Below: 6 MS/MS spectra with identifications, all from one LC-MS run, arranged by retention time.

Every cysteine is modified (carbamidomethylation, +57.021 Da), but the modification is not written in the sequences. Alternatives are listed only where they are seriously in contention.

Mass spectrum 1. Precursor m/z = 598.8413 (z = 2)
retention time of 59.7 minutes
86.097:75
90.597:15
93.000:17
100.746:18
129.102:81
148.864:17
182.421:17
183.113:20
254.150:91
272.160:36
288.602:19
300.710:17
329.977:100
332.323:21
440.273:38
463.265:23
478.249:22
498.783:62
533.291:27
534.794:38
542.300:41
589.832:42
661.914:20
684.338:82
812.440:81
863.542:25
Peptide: ISAIKDEHRK (prob. 0.99)
Error: +0.6 ppm
Cleavages seen: 6 of 9
Peak labels: 86.097 -> Imm-L/I, 129.102 -> y1-H2O, 183.113 -> b2-H2O, 254.150 -> b3-H2O, 272.160 -> b3, 440.273 -> y3, 463.265 -> y7++, 498.783 -> y8++, 533.291 -> y9-H2O++, 542.300 -> y9++, 589.832 -> precursor-H2O++, 684.338 -> y5, 812.440 -> y6

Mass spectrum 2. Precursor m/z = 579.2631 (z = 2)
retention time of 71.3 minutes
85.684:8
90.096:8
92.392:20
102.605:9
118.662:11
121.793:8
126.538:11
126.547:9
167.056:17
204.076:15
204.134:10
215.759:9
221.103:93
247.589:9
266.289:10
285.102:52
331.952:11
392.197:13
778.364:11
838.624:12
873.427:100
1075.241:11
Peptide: M(ox)HPGNNVGMGK (prob. 0.90)
Error: -0.1 ppm
Cleavages seen: 3 of 10
Peak labels: 204.134 -> y2, 221.103 -> b2-CH4SO, 285.102 -> b2, 392.197 -> y4, 873.427 -> y9

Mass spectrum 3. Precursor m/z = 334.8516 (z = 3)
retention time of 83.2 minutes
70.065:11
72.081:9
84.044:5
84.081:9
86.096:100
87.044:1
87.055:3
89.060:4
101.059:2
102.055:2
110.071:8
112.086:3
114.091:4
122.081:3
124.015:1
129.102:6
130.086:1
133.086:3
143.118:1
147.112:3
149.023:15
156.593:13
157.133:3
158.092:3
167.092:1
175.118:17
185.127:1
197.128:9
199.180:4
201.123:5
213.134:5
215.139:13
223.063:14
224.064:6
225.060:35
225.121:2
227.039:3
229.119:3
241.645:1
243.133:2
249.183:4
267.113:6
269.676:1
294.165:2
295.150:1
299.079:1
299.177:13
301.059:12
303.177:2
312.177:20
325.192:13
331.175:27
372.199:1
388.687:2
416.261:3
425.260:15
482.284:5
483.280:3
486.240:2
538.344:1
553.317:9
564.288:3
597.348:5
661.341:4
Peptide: ILDPNM(ox)RK (prob. 0.95)
Error: +0.2 ppm
Cleavages seen: 4 of 7
Peak labels: 70.065 -> Imm-P, 84.081 -> Imm-K-NH3, 86.096 -> Imm-L/I, 87.055 -> Imm-N, 112.086 -> Imm-R-NH3, 129.102 -> y1-H2O, 130.086 -> y1-NH3, 147.112 -> y1, 199.180 -> a2, 299.177 -> y5-CH4SO++, 331.175 -> y5++, 388.687 -> y6++, 564.288 -> y4, 597.348 -> y5-CH4SO, 661.341 -> y5

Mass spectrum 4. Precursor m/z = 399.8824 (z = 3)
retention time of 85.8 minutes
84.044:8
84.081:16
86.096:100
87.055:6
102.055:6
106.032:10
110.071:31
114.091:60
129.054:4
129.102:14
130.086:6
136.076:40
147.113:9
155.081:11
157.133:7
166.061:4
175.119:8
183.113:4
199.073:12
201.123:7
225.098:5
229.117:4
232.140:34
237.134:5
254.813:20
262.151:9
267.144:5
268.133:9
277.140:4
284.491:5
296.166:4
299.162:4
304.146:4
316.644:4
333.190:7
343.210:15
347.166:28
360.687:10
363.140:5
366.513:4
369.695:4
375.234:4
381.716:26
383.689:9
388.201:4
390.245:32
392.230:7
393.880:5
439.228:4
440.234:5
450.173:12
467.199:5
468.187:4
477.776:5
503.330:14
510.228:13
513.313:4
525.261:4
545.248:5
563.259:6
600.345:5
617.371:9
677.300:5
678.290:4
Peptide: ENHSINISRK (prob. 0.99)
Error: -0.7 ppm
Cleavages seen: 6 of 9
Peak labels: 84.044 -> Imm-E-H2O, 84.081 -> Imm-K-NH3, 86.096 -> Imm-L/I, 87.055 -> Imm-N, 102.055 -> a1, 110.071 -> Imm-H, 129.102 -> y1-H2O, 130.086 -> y1-NH3, 147.113 -> y1, 363.140 -> b3-H2O, 390.245 -> y3, 393.880 -> precursor-H2O+++, 450.173 -> b4-H2O, 468.187 -> b4, 477.776 -> y8++, 503.330 -> y4, 563.259 -> b5-H2O, 600.345 -> y5-NH3, 617.371 -> y5, 677.300 -> b6-H2O

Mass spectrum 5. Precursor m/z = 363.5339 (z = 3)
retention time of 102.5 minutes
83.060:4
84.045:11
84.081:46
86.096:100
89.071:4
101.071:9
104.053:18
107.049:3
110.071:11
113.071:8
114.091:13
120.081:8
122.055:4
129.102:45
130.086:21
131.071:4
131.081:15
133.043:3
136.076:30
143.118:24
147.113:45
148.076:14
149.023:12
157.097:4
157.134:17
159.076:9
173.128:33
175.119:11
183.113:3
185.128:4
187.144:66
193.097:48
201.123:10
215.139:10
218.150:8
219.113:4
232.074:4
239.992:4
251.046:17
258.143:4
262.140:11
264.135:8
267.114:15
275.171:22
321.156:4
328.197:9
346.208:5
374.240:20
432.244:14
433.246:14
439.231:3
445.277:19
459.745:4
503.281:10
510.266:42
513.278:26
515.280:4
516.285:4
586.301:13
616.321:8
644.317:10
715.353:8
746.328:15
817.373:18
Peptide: LARDGMAAVGK (prob. 0.95)
Error: -0.9 ppm
Cleavages seen: 5 of 10
Peak labels: 84.081 -> Imm-K-NH3, 86.096 -> Imm-L/I, 104.053 -> Imm-M, 129.102 -> y1-H2O, 130.086 -> y1-NH3, 147.113 -> y1, 157.134 -> a2, 185.128 -> b2, 374.240 -> y4, 439.231 -> b4-NH3, 445.277 -> y5, 513.278 -> b5, 616.321 -> a6, 644.317 -> b6, 715.353 -> b7

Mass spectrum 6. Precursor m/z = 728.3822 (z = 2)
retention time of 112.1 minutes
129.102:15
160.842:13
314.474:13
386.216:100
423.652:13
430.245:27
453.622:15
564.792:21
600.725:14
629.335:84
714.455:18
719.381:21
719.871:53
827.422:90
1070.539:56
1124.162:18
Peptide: LVDRDIDKDNPR (prob. 0.90)
Error: +1.4 ppm
Cleavages seen: 3 of 11
Peak labels: 386.216 -> y3, 564.792 -> y9++, 629.335 -> y5, 719.381 -> precursor-H2O++, 719.871 -> precursor-NH3++, 827.422 -> b7, 1070.539 -> b9

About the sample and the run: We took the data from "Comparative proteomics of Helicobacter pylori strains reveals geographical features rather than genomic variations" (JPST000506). Conditions of this sample: organism: Helicobacter pylori. Enzymatic digestion was performed using trypsin.